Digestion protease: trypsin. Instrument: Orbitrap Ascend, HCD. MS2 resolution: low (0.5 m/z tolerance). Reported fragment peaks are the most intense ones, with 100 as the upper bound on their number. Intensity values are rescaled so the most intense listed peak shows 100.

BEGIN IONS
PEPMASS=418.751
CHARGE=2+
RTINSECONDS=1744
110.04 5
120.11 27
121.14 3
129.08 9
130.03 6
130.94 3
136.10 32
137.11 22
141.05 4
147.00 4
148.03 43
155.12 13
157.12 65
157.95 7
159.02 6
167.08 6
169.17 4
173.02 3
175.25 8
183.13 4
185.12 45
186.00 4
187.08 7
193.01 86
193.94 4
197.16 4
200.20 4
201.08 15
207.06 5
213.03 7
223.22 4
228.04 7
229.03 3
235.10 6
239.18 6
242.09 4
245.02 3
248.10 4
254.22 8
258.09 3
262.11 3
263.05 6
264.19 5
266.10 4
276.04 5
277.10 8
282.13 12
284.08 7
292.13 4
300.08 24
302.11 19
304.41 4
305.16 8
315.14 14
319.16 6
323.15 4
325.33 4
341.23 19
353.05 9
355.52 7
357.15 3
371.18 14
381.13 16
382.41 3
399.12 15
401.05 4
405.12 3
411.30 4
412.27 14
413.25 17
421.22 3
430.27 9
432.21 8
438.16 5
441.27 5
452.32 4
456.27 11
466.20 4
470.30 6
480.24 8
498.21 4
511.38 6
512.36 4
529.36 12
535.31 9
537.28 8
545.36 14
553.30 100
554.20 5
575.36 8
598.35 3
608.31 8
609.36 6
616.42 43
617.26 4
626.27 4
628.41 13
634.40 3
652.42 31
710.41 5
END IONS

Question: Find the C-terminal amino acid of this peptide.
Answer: K = lysine.

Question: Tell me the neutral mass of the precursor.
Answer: Applying (m/z − 1.00728) × 2 yields 835.487 Da.

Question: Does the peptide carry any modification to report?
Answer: Yes, the peptide bears a heavy SILAC label on K8.

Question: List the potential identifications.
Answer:
- ALVPDSVK(+8), probability 99%

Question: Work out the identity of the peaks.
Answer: 155.12 [y1], 254.22 [y2], 341.23 [y3], 456.27 [y4], 553.30 [y5], 277.10 [y5²⁺], 652.42 [y6], 185.12 [b2], 381.13 [b4], 535.31 [y5-H2O], 634.40 [y6-H2O], 167.08 [b2-H2O], 157.12 [a2], 554.20 [y5 M+1]

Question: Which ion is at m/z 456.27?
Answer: At m/z 456.27 the ion is y4, which denotes the last 4 residues (DSVK), charge 1+.